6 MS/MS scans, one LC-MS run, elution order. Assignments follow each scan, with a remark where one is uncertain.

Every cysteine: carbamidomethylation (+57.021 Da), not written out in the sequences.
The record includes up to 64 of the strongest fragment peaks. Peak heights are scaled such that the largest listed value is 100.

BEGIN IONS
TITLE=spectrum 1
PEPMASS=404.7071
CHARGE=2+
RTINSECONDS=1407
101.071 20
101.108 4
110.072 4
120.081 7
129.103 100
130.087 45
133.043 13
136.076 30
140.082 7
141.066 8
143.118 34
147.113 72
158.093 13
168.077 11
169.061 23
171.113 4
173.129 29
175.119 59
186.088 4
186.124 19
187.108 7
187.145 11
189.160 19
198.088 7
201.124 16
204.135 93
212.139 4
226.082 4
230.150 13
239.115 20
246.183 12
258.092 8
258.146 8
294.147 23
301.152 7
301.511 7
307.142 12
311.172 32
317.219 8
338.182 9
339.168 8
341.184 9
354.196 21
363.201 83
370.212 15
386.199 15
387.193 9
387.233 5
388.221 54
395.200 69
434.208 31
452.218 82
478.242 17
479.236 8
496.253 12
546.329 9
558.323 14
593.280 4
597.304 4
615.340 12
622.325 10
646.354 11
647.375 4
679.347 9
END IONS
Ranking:
1. QGGLGTM(ox)K isolated at M+1 99%
Cleavages seen: 6 of 7
Protein match: Peroxiredoxin-1 (PRDX1, P0CB50)
Annotation:
101.07 a1+
101.11 K immonium
129.10 y1-H2O+
130.09 y1-NH3+
147.11 y1+
158.09 a2+
168.08 b2-H2O+
169.06 b2-NH3+
186.09 b2+
226.08 b3-NH3+
230.15 y2-CH4SO+
294.15 y2+
338.18 b4-H2O+
339.17 b4-NH3+
388.22 y4-CH4SO+
395.20 y3+
434.21 y4-H2O+
452.22 y4+
496.25 b6-H2O+
558.32 y6-CH4SO+
597.30 b7-CH4SO+
622.33 y6+
679.35 y7+

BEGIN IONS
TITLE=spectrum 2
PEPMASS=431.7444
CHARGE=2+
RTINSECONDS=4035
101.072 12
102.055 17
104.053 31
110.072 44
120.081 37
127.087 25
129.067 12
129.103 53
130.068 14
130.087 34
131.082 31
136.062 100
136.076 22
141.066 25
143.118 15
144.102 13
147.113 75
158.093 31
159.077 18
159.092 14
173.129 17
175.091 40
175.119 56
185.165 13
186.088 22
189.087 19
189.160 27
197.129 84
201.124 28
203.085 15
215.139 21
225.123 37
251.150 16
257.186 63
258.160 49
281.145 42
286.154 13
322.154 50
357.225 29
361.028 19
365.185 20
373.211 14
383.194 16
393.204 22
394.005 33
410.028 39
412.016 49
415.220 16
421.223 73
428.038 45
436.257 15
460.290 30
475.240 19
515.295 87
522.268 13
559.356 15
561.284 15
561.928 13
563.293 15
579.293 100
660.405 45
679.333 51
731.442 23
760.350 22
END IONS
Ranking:
1. MATVTALR 80%
2. MATIASLR 5%
3. something else 15%
Annotation, assuming the first:
104.05 M immonium
158.09 y1-NH3+
175.09 a2+
175.12 y1+
203.09 b2+
460.29 y4+
559.36 y5+
660.41 y6+
731.44 y7+

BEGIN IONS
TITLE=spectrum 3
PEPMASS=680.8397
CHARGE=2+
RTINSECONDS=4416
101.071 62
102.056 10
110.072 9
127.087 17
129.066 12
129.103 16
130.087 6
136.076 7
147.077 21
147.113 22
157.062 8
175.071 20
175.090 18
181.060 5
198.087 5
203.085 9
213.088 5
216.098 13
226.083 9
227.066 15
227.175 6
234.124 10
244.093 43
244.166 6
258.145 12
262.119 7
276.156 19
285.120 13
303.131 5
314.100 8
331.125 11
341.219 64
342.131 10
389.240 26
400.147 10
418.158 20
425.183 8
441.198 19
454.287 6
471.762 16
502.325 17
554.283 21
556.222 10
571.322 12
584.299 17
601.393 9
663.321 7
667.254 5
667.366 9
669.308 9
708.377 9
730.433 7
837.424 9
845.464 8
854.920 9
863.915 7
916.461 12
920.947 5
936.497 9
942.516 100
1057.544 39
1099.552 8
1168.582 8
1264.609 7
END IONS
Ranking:
1. SSQDPDEVIIEK isolated at M+1 99%
Cleavages seen: 10 of 11
Protein match: Nuclear protein, coactivator of histone transcription (NPAT, A0A8V0XE31)
Annotation:
101.07 Q immonium
102.06 E immonium
129.10 y1-H2O+
130.09 y1-NH3+
147.08 a2+
147.11 y1+
157.06 b2-H2O+
175.07 b2+
198.09 internal SQ-H2O
213.09 internal DP
216.10 internal SQ
227.18 internal II
244.09 internal QD
258.15 y2-H2O+
276.16 y2+
285.12 b3-H2O+
303.13 b3+
331.13 internal SQD
342.13 internal PDE
389.24 y3+
400.15 b4-H2O+
418.16 b4+
441.20 internal PDEV
471.76 y8++
502.33 y4+
554.28 internal PDEVI
584.30 y10-H2O++
601.39 y5+
667.37 internal PDEVII
730.43 y6+
845.46 y7+
942.52 y8+
1057.54 y9+
1168.58 y10-NH3+

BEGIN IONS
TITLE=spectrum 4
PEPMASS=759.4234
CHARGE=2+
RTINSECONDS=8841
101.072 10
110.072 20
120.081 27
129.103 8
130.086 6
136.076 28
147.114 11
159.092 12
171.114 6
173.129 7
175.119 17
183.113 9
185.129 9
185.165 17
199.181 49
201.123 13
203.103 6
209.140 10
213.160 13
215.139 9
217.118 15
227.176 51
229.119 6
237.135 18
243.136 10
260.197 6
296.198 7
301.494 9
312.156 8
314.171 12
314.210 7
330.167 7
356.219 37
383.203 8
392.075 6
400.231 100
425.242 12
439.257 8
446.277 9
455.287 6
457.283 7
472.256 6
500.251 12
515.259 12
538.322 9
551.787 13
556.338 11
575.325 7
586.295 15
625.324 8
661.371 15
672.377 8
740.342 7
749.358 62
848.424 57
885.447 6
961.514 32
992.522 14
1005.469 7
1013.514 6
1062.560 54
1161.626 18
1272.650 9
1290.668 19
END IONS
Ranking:
1. LLEVTLVYADPQR isolated at M+1 99%
Cleavages seen: 10 of 12
Annotation:
101.07 Q immonium
136.08 Y immonium
173.13 internal VT-CO
175.12 y1+
183.11 internal VT-H2O
185.17 internal LV-CO
199.18 a2+
201.12 internal VT
213.16 internal LV
215.14 internal TL
227.18 b2+
229.12 internal EV
243.14 internal LE
296.20 internal VTL-H2O
312.16 internal EVT-H2O
314.21 internal VTL
330.17 internal EVT
356.22 b3+
383.20 y3-NH3+
400.23 y3+
455.29 b4+
472.26 y8-H2O++
515.26 y4+
538.32 b5-H2O+
556.34 b5+
586.30 y5+
749.36 y6+
848.42 y7+
961.51 y8+
1062.56 y9+
1161.63 y10+
1272.65 y11-H2O+
1290.67 y11+

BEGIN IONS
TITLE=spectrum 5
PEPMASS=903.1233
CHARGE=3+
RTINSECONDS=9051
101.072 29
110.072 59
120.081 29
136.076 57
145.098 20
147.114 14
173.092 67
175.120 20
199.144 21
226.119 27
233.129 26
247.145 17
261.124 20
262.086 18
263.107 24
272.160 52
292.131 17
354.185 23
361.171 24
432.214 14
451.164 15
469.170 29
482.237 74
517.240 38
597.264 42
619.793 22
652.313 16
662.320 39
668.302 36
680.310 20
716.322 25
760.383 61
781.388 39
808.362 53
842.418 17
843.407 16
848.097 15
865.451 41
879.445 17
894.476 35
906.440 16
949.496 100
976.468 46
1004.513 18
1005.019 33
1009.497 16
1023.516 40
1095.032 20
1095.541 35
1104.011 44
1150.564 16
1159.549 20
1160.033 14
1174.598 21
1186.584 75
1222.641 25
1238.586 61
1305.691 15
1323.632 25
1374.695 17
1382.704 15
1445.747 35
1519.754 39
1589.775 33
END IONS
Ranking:
1. YPQQYQPAPLPVHYELLADGYSR isolated at M+2 99%
Cleavages seen: 16 of 22
Protein match: Putative RNA-binding protein 15B (RBM15B, A0A8V1A818)
Annotation:
101.07 Q immonium
110.07 H immonium
136.08 Y immonium
175.12 y1+
226.12 internal PQ
233.13 a2+
261.12 b2+
292.13 internal QY
482.24 y4+
517.24 b4+
597.26 y5+
652.31 a5+
662.32 y11++
668.30 y6+
680.31 b5+
760.38 b13++
781.39 y7+
808.36 b6+
848.10 y22+++
865.45 y15++
894.48 y8+
906.44 b15++
949.50 y17++
976.47 b8+
1004.51 y18-H2O++
1005.02 y18-NH3++
1023.52 y9+
1150.56 y20-NH3++
1186.58 b10+
1323.63 y11+
1382.70 b12+
1519.75 b13+

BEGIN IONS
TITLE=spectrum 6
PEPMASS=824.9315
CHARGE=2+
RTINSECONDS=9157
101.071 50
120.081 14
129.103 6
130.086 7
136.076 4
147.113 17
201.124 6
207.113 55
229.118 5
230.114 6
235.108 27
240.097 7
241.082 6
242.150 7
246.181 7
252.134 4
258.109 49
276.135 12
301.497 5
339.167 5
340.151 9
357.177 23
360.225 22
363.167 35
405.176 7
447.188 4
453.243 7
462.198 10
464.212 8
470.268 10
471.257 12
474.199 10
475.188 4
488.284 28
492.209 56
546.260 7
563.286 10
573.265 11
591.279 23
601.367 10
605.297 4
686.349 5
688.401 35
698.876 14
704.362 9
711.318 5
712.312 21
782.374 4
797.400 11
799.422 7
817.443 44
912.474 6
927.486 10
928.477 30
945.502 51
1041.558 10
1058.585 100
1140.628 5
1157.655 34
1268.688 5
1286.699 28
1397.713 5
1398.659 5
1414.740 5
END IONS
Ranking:
1. SFQEVLQESIQNVK 99%
Cleavages seen: 12 of 13
Annotation:
101.07 Q immonium
120.08 F immonium
129.10 y1-H2O+
130.09 y1-NH3+
147.11 y1+
201.12 internal SI
207.11 a2+
229.12 internal EV
230.11 internal QE-CO
235.11 b2+
240.10 internal QE-H2O
242.15 internal LQ
246.18 y2+
258.11 internal QE
276.14 internal FQ
339.17 internal QEV-H2O
357.18 internal QEV
360.23 y3+
363.17 b3+
405.18 internal FQE
464.21 a4+
471.26 y4-NH3+
474.20 b4-H2O+
475.19 b4-NH3+
488.28 y4+
492.21 b4+
563.29 a5+
573.27 b5-H2O+
591.28 b5+
601.37 y5+
686.35 b6-H2O+
688.40 y6+
698.88 y12-H2O++
704.36 b6+
817.44 y7+
927.49 y8-H2O+
928.48 y8-NH3+
945.50 y8+
1041.56 y9-NH3+
1058.59 y9+
1140.63 y10-NH3+
1157.66 y10+
1268.69 y11-H2O+
1286.70 y11+

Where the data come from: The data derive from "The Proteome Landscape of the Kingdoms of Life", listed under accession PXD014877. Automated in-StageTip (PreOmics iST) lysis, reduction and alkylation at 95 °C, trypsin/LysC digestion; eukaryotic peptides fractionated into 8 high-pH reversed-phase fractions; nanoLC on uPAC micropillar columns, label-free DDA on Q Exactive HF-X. Sample conditions: organism: Gallus gallus; fraction: high-pH fraction 7. The proteins were cleaved with trypsin. The experiment used HCD for fragmentation.